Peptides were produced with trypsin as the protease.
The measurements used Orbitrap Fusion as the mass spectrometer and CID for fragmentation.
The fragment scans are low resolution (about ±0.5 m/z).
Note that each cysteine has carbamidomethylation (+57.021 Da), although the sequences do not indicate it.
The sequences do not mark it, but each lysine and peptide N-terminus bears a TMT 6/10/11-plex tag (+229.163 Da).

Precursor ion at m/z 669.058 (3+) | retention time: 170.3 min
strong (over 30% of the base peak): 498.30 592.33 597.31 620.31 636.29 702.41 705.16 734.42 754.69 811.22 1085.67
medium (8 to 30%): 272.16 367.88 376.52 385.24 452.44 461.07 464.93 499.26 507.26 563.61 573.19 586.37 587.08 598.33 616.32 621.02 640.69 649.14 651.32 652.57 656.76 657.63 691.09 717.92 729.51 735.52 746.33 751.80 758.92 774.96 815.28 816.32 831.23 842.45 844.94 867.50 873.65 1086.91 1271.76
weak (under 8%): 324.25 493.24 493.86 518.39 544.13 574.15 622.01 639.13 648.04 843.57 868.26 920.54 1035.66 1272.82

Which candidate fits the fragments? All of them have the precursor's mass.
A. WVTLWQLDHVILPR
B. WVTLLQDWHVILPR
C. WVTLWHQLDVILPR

B, namely WVTLLQDWHVILPR. Matched fragment ions of the b and y series: 15 for A, 21 for B and 12 for C.

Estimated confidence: 99%
Fragment ions:
272.16	y2
367.88	y6^2+
385.24	y3
461.07	y7^2+
498.30	y4
499.26	y4 13C
518.39	y8^2+
597.31	y5
616.32	b3
636.29	b8^2+
639.13	y10^2+
705.16	b9^2+
729.51	b4
734.42	y6
735.52	y6 13C
754.69	b10^2+
811.22	b11^2+
842.45	b5
843.57	b5 13C
867.50	b12^2+
920.54	y7
1035.66	y8
1085.67	b7
1271.76	b8
1272.82	b8 13C